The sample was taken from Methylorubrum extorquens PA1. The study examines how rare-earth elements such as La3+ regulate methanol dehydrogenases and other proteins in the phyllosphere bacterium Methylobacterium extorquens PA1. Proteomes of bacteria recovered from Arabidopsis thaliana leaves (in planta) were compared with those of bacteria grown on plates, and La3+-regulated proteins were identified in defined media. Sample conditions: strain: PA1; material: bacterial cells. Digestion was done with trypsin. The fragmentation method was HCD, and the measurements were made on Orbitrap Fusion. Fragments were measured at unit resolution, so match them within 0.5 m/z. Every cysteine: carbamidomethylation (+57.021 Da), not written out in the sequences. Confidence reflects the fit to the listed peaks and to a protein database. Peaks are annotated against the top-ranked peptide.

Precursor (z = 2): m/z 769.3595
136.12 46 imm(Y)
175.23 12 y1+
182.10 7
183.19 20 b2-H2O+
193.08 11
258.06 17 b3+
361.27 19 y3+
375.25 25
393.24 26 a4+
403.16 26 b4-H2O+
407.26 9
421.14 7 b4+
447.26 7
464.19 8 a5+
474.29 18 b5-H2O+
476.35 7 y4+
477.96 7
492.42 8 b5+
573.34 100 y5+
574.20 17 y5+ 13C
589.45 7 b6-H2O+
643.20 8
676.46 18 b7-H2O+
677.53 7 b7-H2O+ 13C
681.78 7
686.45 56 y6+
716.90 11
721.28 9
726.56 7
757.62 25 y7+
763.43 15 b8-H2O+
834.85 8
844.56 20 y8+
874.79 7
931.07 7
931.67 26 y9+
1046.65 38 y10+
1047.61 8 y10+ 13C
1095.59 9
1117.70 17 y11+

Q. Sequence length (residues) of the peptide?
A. Residues: 15.

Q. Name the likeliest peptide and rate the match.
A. EAGYADSSALPDSVR (0.99)

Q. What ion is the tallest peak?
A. Peak at m/z 573.34, assigned y5+: the last 5 residues (PDSVR), charge 1+.